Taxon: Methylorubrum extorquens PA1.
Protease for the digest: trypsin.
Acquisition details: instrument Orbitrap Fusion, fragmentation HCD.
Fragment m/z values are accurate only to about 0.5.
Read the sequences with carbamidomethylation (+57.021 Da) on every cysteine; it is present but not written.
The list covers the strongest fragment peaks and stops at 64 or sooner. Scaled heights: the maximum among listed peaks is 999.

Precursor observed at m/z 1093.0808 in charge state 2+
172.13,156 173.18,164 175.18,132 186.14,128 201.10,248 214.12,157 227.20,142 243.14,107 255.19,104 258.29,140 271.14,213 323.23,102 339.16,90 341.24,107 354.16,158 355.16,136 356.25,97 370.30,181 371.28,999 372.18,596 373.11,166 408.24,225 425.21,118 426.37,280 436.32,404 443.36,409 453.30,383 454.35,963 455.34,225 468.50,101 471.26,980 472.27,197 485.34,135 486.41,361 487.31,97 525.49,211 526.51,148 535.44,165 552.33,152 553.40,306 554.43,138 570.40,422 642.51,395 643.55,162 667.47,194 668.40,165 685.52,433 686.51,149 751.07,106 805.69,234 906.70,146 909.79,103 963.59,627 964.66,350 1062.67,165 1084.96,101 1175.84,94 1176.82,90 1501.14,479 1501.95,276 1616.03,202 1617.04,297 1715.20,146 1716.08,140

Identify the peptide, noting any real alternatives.
SLGNVVDPLDLVGTYGVDPVR [0.99]

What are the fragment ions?
175.18 (y(1)) | 371.28 (y(3)) | 486.41 (y(4)) | 642.51 (y(6)) | 805.69 (y(7)) | 906.70 (y(8)) | 963.59 (y(9)) | 1062.67 (y(10)) | 1175.84 (y(11)) | 1501.14 (y(14)) | 751.07 (y(14)++) | 1616.03 (y(15)) | 1715.20 (y(16)) | 201.10 (b(2)) | 258.29 (b(3)) | 471.26 (b(5)) | 570.40 (b(6)) | 685.52 (b(7)) | 354.16 (b(4)-H2O) | 453.30 (b(5)-H2O) | 454.35 (b(5)-NH3) | 552.33 (b(6)-H2O) | 553.40 (b(6)-NH3) | 667.47 (b(7)-H2O) | 173.18 (a(2)) | 443.36 (a(5)) | 455.34 (b(5)-NH3 M+1) | 472.27 (b(5) M+1) | 487.31 (y(4) M+1) | 554.43 (b(6)-NH3 M+1) | 643.55 (y(6) M+1) | 686.51 (b(7) M+1) | 964.66 (y(9) M+1) | 1501.95 (y(14) M+1) | 1716.08 (y(16) M+1)

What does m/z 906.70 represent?
The peak at m/z 906.70 comes from y(8), that is, the last 8 residues (TYGVDPVR), charge 1+.

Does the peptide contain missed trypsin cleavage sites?
None were missed.